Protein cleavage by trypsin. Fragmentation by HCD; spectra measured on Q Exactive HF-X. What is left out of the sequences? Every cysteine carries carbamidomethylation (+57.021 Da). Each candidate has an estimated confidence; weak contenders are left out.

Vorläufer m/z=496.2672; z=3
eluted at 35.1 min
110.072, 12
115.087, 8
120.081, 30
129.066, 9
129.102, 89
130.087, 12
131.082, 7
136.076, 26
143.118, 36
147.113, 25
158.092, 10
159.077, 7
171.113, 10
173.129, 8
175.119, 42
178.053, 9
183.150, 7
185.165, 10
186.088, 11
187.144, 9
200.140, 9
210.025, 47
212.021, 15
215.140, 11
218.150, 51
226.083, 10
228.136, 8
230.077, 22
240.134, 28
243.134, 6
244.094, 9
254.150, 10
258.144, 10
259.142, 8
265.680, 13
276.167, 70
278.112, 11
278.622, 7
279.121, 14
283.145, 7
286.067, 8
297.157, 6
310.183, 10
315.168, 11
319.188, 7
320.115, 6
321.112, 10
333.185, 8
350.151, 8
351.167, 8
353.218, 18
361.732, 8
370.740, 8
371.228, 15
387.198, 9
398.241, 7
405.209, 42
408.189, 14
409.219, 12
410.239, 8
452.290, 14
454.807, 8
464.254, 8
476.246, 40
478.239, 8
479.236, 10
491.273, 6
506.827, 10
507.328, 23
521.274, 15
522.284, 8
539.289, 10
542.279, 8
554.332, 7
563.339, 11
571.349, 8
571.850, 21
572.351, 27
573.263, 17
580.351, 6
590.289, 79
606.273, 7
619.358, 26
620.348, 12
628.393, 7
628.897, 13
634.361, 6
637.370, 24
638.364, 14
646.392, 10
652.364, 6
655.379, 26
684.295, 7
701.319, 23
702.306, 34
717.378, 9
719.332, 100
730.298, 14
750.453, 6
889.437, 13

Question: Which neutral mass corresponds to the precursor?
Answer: The value is 1485.780 Da, the product of (m/z − 1.00728) and 3.

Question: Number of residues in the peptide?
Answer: 13 residues in total.

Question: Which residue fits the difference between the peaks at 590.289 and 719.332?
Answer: The spacing of 129.043 matches glutamate (E), whose residue mass is 129.043.

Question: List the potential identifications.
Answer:
1. EKIVQGIENAETR - high, 99%

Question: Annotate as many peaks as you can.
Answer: {"719.332": "y6", "590.289": "y5", "276.167": "y2", "405.209": "y3", "175.119": "y1", "476.246": "y4", "702.306": "y6-17", "240.134": "b2-18", "655.379": "b6", "637.370": "b6-18", "701.319": "y6-18", "353.218": "b3-18", "573.263": "y5-17", "371.228": "b3", "452.290": "b4-18", "889.437": "y8", "258.144": "b2", "158.092": "y1-17", "387.198": "y3-18", "259.142": "y2-17", "351.167": "y6-18(2+)", "398.241": "internal-IVQG", "319.188": "b6-18(2+)", "580.351": "b5-18", "750.453": "b7-18"}

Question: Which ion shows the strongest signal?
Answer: Assignment for m/z 719.332: y6, i.e. the last 6 residues (ENAETR), charge 1+.

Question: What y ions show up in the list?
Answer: y1, y2, y3, y4, y5, y6 and y8.

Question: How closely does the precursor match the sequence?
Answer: The error is +0.7 ppm, given a calculated m/z of 496.2669.

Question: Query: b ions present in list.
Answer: b2, b3 and b6.